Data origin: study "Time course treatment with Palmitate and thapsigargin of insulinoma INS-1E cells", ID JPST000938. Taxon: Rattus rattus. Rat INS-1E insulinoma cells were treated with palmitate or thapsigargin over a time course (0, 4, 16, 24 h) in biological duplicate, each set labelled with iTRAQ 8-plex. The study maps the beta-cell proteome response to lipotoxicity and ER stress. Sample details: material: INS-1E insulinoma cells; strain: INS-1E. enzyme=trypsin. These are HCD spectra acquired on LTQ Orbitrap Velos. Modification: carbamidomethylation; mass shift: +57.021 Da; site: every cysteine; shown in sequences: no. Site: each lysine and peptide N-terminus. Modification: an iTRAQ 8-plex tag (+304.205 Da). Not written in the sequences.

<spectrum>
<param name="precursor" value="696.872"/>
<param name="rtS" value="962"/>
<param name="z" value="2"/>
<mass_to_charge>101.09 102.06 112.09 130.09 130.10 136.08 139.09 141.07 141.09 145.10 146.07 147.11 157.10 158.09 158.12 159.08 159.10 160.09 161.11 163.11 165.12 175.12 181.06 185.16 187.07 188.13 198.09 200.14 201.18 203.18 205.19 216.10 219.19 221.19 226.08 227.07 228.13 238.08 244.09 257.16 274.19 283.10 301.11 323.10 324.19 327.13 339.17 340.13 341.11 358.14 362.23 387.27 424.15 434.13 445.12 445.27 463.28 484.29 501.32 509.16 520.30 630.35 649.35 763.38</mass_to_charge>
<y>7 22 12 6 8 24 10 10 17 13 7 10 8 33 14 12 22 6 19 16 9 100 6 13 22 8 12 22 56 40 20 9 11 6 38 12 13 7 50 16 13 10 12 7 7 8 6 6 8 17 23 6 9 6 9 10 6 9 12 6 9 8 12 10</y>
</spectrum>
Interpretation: GTGENENLVR
Certainty: 99%
Mods: only the fixed ones | Elemental formula: C50[13C]7H97N18[15N]O21 | Share of listed intensity explained: 35% | Observed mass: 1391.729 Da
Fragment matches: y1 = 175.12 | y1-17 = 158.09 | b1 = 362.23 | imm. E = 102.06 | internal NEN = 358.14 | y2-17 = 257.16 | y2 = 274.19 | b4 = 649.35 | y4 = 501.32 | internal GEN = 301.11 | imm. R-17 = 112.09 | b2-18 = 445.27 | b5 = 763.38 | internal GEN-18 = 283.10 | b3 = 520.30 | y4-17 = 484.29 | y5 = 630.35 | internal NEN-18 = 340.13 | y3 = 387.27 | b2 = 463.28